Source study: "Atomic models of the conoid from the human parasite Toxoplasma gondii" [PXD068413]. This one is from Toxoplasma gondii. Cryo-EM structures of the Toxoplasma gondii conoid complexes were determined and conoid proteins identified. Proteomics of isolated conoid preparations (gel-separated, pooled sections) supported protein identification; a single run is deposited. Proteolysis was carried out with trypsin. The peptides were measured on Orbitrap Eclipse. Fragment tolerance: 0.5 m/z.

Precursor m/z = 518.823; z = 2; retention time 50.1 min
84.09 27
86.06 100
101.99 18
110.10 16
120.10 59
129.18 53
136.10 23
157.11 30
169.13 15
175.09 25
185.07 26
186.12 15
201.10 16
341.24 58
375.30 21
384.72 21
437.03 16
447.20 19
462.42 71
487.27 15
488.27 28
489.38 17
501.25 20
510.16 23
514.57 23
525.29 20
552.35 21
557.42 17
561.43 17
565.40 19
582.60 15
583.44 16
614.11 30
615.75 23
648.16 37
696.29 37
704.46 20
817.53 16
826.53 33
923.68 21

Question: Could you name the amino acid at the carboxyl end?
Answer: Lysine, written K.

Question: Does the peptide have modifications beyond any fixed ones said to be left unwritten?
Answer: No, there is none to report.

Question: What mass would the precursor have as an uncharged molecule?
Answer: 1035.631 Da, from (m/z − 1.00728) × 2.

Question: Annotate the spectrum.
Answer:
129.18 y1-H2O
341.24 y3
462.42 y9^2
510.16 parent-H2O^2
525.29 y5
565.40 b6-H2O
583.44 b6
696.29 b7
826.53 y8
923.68 y9

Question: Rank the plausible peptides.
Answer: IPSTLALPPK
Estimated confidence: fairly confident, 95%